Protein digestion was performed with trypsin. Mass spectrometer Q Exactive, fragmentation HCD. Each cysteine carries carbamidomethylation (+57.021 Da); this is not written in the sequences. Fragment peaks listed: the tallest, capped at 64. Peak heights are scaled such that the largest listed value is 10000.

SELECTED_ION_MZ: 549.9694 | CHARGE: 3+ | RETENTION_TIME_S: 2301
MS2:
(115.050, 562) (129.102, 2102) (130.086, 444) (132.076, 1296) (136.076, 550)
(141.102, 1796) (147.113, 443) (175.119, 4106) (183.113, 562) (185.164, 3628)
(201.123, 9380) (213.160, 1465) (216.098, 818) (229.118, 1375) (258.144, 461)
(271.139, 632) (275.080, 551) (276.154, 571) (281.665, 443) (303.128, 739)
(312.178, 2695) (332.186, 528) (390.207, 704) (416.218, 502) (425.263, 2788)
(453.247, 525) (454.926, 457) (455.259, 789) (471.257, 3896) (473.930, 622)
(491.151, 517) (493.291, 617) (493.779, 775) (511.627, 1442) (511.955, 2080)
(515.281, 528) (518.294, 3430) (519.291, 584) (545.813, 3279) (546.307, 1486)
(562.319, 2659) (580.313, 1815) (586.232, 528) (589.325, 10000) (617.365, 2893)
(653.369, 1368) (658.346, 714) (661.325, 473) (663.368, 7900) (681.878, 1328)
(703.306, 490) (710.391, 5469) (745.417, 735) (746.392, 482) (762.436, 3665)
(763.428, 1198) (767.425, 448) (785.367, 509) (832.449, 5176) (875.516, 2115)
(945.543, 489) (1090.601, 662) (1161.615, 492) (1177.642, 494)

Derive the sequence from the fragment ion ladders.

Precursor neutral mass is 1646.886 Da (m/z 549.9694, charge state 3+).

y series, reading in from the C-terminus, initial value water plus a proton (19.018):
y1 175.119: +156.101 = R
y2 312.178: +137.059 = H
y3 425.263: +113.085 = L/I
y4 562.319: +137.056 = H
y5 663.368: +101.049 = T
y6 762.436: +99.068 = V
y7 875.516: +113.080 = L/I
y9 1090.601: +215.085 = perhaps N + T, or Q + S (order unknown)
y10 1177.642: +87.041 = S
Last y ion to whole peptide (MH+): 470.25 = an unresolved gap

b ladder as read from the N-terminus, with a proton (1.007) as the base:
b2 229.118: +228.111 = perhaps D + L/I, or E + V, or M + P (order unknown)
b? 471.257: +242.139 = perhaps E + L/I, or K + N (order unknown)

Partial sequence: [gap 228.111][gap 242.139]S[gap 215.085]LVTHLHR. L stands for leucine or isoleucine, which have the same mass.

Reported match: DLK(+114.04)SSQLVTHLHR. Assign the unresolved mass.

Gap 228.111 -> DL (228.111)
Gap 242.139 -> K(+114.04) (242.138)
Gap 215.085 -> SQ (215.091)
Whole peptide: calculated 1646.885 Da, measured 1646.886.

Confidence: firm
Annotated peaks: 175.119 = y1, 185.164 = LV-CO internal, 201.123 = a2, 213.160 = LV internal, 216.098 = SQ internal, 229.118 = b2, 271.139 = b4-NH3 2+, 281.665 = y4 2+, 303.128 = SSQ internal, 312.178 = y2, 332.186 = y5 2+, 425.263 = y3, 453.247 = b3-H2O, 471.257 = b3, 473.930 = y11 3+, 493.291 = y8-H2O 2+, 493.779 = y8-NH3 2+, 511.627 = y12 3+, 545.813 = y9 2+, 562.319 = y4, 580.313 = y10-H2O 2+, 589.325 = y10 2+, 663.368 = y5, 710.391 = y11 2+, 745.417 = y6-NH3, 762.436 = y6, 875.516 = y7, 1090.601 = y9, 1177.642 = y10